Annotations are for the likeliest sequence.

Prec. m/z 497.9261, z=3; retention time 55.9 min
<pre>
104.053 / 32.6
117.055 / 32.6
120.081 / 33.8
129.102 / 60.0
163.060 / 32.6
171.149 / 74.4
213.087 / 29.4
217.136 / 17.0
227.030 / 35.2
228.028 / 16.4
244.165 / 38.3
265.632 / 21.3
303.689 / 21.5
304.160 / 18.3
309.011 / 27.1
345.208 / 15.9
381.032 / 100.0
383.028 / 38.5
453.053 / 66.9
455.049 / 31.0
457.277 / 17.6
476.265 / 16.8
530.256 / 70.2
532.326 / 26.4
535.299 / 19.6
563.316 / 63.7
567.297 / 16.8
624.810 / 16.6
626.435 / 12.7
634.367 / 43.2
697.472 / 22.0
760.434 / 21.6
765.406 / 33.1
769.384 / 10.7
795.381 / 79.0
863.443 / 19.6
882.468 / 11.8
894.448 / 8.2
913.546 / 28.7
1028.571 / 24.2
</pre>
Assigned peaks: y2 +ER at 304.16; y4 +PE at 530.26; y4 2+ at 265.63; b4 at 532.33; b6 +LD at 760.43; b7 +C at 863.44
Best candidate: RYLVLDCVPEER (high)
Mods: none | Monoisotopic mass: 1490.7551 Da | Explained intensity: 14% | Backbone bonds with an ion: 5 of 11 | Protein: Transcription elongation regulator 1 (Tcerg1, Q8CGF7) | Protein positions: 1058-1069
Another precursor seems to contribute: GVLHQVMVPDSEALRIPK [z=4] - y2 at 244.17; b5 at 535.30; y5 at 626.44; b6 at 634.37; y6 at 697.47; b7 at 765.41; y8 at 913.55; y9 at 1028.57

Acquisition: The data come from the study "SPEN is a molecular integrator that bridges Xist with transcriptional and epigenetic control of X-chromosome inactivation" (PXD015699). Organism: Mus musculus. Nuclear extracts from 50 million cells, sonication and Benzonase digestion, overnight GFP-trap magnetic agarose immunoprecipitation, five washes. Experimental condition: material: nuclear extract; extract: GFP-trap immunoprecipitate. enzyme=trypsin. Mass spectrometer Q Exactive HF-X, fragmentation HCD.